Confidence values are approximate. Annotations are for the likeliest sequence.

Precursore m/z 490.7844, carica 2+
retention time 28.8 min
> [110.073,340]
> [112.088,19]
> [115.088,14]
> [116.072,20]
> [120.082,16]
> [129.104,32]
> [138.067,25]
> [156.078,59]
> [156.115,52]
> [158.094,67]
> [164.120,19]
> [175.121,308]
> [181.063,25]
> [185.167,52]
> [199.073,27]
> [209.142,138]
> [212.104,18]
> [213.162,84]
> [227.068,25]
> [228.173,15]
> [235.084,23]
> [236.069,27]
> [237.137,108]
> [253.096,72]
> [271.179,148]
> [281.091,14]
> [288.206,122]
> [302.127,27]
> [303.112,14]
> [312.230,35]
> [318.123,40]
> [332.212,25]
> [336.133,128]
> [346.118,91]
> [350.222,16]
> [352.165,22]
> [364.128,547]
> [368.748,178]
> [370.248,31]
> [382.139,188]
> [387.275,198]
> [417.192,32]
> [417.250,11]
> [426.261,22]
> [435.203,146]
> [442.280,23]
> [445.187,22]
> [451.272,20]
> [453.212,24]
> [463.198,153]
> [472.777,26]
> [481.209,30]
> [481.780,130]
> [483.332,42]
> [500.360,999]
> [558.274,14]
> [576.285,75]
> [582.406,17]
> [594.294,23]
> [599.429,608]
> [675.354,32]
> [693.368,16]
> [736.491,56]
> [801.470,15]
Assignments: immonium H = 110.073, immonium R-NH3 = 112.088, y1-NH3 = 158.094, y1 = 175.121, int VL-CO = 185.167, int HV-CO = 209.142, int VL = 213.162, b2-H2O = 227.068, int HV = 237.137, int DH = 253.096, y2-NH3 = 271.179, y2 = 288.206, int VLV = 312.230, int HVL = 350.222, int DHV = 352.165, b3-H2O = 364.128, y6^2 = 368.748, y3-NH3 = 370.248, b3 = 382.139, y3 = 387.275, y7^2 = 426.261, a4 = 453.212, b4-H2O = 463.198, b4 = 481.209, parent-H2O^2 = 481.780, y4-NH3 = 483.332, y4 = 500.360, b5-H2O = 576.285, y5-NH3 = 582.406, b5 = 594.294, y5 = 599.429, b6-H2O = 675.354, b6 = 693.368, y6 = 736.491
Leading candidate: EDHVLVLR
Conf.: 0.99
Other contenders: nothing close
Monoisotopic mass: 979.5451 Da
Precursor mass error: +9.3 ppm
Bond coverage: 7 of 7
Source protein: Protein disulfide-isomerase (P4HB, P07237)
Protein positions: 23-30
Species: Homo sapiens

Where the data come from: Sampled organism(s): Homo sapiens. Fragmentation was done with HCD.